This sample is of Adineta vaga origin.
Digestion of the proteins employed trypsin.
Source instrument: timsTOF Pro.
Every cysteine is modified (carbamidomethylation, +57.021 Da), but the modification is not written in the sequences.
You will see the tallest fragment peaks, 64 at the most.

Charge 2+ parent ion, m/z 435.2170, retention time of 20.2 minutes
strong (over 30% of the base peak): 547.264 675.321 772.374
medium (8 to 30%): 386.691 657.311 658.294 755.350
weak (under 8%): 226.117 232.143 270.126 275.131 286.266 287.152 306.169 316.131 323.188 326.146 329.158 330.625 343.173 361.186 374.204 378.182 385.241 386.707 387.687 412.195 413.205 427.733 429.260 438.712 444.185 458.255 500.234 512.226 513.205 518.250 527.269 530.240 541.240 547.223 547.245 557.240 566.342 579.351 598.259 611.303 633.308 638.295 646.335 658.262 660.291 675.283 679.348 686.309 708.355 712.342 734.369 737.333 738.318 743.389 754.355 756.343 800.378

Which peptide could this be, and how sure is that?
  PPQWEGR 99%

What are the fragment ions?
226.117 PQ internal
232.143 y(2)
316.131 WE internal
329.158 y(5)-H2O++
343.173 y(3)-H2O
361.186 y(3)
378.182 y(6)-NH3++
386.691 y(6)++
530.240 y(4)-NH3
541.240 PQWE internal
547.264 y(4)
638.295 b(5)
657.311 y(5)-H2O
658.294 y(5)-NH3
675.321 y(5)
754.355 y(6)-H2O
755.350 y(6)-NH3
772.374 y(6)

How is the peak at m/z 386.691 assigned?
The peak at m/z 386.691 belongs to y(6)++, i.e. the last 6 residues (PQWEGR), charge 2+.

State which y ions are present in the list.
y2, y3, y4, y5 and y6.